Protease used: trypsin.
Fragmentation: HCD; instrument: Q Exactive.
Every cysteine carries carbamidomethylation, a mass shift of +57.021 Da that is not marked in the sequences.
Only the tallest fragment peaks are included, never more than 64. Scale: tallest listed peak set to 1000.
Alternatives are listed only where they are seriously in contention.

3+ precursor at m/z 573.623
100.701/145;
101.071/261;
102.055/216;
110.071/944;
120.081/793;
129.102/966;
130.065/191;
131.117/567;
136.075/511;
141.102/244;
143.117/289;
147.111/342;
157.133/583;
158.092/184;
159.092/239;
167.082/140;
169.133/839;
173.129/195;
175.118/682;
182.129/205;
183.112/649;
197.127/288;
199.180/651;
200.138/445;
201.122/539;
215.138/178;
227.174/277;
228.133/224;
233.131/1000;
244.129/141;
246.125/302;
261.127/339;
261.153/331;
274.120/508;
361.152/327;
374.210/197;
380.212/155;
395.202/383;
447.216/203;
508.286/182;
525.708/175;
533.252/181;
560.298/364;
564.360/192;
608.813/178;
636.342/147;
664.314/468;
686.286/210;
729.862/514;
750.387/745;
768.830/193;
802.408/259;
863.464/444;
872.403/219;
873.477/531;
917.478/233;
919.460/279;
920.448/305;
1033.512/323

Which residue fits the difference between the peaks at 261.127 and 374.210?
With a residue mass of 113.084, leucine or isoleucine (L/I) matches the gap of 113.083.

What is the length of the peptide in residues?
It contains 14 residues.

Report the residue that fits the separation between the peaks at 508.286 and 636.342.
With a residue mass of 128.059, glutamine (Q) matches the gap of 128.056.

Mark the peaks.
y1 = 175.118, y3 = 395.202, y4 = 508.286, y5 = 636.342, y6 = 750.387, y7 = 863.464, y10²⁺ = 608.813, y12²⁺ = 729.862, b2 = 261.127, b3 = 374.210, y1-NH3 = 158.092, y11-H2O²⁺ = 664.314, b2-CH4SO = 197.127, b9-H2O²⁺ = 533.252, a2 = 233.131, immonium Q = 101.071, immonium E = 102.055, immonium H = 110.071, immonium Y = 136.075

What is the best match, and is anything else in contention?
M(+15.99)LLETDHINQIGYR - 0.99

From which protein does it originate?
Mediator of RNA polymerase II transcription subunit 23 (MED23, Q9ULK4), residues 796 to 809.

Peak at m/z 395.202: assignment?
The peak at m/z 395.202 is y3: the last 3 residues (GYR), charge 1+.

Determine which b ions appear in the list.
b2 and b3.